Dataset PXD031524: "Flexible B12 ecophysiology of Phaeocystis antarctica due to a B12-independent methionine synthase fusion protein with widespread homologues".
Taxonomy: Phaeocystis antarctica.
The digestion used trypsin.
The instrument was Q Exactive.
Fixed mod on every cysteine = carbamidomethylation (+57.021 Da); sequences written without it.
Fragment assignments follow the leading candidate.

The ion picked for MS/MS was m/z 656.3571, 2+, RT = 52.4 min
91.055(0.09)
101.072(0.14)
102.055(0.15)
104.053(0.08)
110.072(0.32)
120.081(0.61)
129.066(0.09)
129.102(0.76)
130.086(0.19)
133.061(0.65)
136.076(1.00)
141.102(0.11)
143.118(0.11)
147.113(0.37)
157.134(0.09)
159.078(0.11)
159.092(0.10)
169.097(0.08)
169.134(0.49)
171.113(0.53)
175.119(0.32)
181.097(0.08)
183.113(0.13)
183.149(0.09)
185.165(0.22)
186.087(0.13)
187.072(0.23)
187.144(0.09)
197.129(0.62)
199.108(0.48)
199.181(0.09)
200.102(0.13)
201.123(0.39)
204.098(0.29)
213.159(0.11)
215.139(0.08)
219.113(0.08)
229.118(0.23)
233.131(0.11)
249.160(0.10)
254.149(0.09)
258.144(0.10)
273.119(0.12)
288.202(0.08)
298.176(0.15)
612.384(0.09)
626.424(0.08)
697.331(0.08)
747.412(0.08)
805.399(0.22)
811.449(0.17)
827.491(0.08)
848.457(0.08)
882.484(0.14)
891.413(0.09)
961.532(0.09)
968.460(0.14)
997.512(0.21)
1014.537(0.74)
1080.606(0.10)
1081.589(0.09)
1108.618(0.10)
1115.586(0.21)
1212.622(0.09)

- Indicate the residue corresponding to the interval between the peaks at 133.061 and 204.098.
  The residue matching the gap of 71.037 is alanine (A), residue mass 71.037.

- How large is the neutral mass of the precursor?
  1310.700 Da; that is (m/z − 1.00728) times 2.

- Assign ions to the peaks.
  {"133.061": "y1+", "204.098": "y2+", "1014.537": "y9+", "1115.586": "y10+", "197.129": "b2+", "298.176": "b3+", "848.457": "b8+", "1108.618": "b10+", "186.087": "y2-H2O+", "187.072": "y2-NH3+", "997.512": "y9-NH3+", "169.134": "a2+", "102.055": "Imm-E", "120.081": "Imm-F"}

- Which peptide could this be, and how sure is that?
  1. VPTPARPELFAN (confident)